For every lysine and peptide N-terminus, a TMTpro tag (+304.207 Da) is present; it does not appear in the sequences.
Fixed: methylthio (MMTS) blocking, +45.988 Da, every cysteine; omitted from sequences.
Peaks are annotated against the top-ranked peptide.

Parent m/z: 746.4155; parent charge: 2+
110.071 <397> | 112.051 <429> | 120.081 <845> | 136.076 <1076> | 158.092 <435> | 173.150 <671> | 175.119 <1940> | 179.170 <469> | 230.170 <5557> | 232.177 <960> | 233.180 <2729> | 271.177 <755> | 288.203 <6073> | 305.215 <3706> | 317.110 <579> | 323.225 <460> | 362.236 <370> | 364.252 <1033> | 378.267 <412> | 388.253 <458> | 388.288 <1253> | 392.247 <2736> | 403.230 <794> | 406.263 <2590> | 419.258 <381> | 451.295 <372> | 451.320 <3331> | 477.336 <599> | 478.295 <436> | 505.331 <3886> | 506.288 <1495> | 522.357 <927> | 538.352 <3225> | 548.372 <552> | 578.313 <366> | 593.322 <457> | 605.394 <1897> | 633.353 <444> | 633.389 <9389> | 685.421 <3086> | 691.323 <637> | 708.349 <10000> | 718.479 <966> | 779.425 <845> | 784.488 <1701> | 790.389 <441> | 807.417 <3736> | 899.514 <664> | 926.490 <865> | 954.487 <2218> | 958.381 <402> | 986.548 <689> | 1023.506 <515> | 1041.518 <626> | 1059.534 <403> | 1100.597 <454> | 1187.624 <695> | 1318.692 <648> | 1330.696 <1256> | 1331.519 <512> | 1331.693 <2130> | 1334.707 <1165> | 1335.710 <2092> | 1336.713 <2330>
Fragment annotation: [(451.32, "y1"), (538.35, "y2"), (685.42, "y3"), (784.49, "y4"), (899.51, "y5"), (986.55, "y6"), (1100.60, "y7"), (392.25, "b1"), (506.29, "b2"), (593.32, "b3"), (708.35, "b4"), (807.42, "b5"), (954.49, "b6"), (1041.52, "b7"), (691.32, "b4-NH3"), (790.39, "b5-NH3"), (1023.51, "b7-H2O"), (364.25, "a1"), (478.30, "a2"), (779.43, "a5"), (926.49, "a6"), (317.11, "int NSD"), (120.08, "Imm-F"), (305.22, "tag ion")]
First choice: SNSDVFSK (prob. 99%)
Modified residues: only the fixed ones
Molecular formula: C53[13C]14H108N12[15N]4O21
Monoisotopic mass: 1490.8226 Da
Precursor error: -4.1 ppm
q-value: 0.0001
Organism: Homo sapiens
Observed mass: 1490.816 Da
Termini: one end was not made by the enzyme
Residues the ladder does not order: none

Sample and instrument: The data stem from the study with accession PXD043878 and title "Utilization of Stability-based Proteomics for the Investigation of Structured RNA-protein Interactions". Species sampled: Homo sapiens. Proteins were digested with trypsin. How were the spectra acquired? On Orbitrap Exploris 480, using HCD.